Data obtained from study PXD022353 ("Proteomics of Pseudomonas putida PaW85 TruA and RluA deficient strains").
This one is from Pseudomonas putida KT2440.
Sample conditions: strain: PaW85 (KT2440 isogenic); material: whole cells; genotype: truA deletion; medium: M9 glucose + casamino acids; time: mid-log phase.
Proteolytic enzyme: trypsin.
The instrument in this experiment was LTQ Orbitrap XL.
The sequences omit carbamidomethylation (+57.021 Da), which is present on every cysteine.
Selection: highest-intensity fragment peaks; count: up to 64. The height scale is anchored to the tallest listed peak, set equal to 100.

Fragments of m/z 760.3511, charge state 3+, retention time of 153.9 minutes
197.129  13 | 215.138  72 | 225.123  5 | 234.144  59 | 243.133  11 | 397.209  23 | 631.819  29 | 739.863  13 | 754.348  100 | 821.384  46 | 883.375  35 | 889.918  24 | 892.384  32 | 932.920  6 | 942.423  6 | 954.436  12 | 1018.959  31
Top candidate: ELEEHYSEYRFWNVYSK (99%)
Molecular formula: C106H143N25O32; Intensity explained: 96%; Bonds covered: 9 of 16; From protein: Isoleucine--tRNA ligase (ileS, Q88Q92); Protein positions: 704-720; Organism: Pseudomonas putida; Measured neutral mass: 2278.031 Da; Residues whose order the peaks leave open: E1-L2, S7-E8, Y9-N13, S16-K17
Matched peaks: 234.144 y_2, 397.209 y_3, 631.819 y_9^2, 739.863 y_11^2, 821.384 y_12^2, 889.918 y_13^2, 954.436 y_14^2, 1018.959 y_15^2, 243.133 b_2, 892.384 b_13^2, 225.123 b_2-H2O, 883.375 b_13-H2O^2, 932.920 b_14-H2O^2, 215.138 a_2, 754.348 parent-H2O^3